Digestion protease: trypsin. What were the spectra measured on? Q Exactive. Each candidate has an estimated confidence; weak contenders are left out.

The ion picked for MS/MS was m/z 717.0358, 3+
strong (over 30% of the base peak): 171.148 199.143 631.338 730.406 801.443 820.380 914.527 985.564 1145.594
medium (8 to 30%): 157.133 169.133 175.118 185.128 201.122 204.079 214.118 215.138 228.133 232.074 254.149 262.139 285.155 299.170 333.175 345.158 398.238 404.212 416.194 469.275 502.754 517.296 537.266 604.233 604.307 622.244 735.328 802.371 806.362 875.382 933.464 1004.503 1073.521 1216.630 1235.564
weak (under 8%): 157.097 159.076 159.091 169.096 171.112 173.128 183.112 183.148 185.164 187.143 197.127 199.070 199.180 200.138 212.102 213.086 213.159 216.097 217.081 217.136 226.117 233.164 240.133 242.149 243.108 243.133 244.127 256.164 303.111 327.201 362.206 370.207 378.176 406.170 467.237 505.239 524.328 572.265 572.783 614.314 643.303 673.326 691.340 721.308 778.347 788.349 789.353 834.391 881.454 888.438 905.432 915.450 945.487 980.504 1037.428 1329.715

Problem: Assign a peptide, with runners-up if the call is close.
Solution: VVYGGGASEIAC(cam)ALAVNLAADK 0.99

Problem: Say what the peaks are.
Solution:
mz,ion
157.133,internal IA-28
159.076,internal AS
171.112,internal AV
171.148,a2
185.128,internal IA
199.070,internal SE-18
199.143,b2
200.138,internal NL-28
204.079,internal AC(cam)-28
214.118,internal VN
215.138,internal EI-28
216.097,internal GAS
217.081,internal SE
228.133,internal NL
232.074,internal AC(cam)
243.108,internal GGGA
243.133,internal EI
244.127,y2-18
256.164,internal ALA
262.139,y2
285.155,internal AVN
299.170,internal NLA
303.111,internal AC(cam)A
327.201,internal VNL
333.175,y3
345.158,internal IAC(cam)
362.206,b3
370.207,internal NLAA
398.238,internal LAVN
404.212,y4
416.194,internal IAC(cam)A
517.296,y5
604.307,b7
614.314,y6-17
631.338,y6
673.326,b8-18
691.340,b8
730.406,y7
801.443,y8
802.371,b9-18
820.380,b9
914.527,y9
915.450,b10-18
933.464,b10
985.564,y10
1004.503,b11
1145.594,y11
1216.630,y12
1235.564,b13
1329.715,y13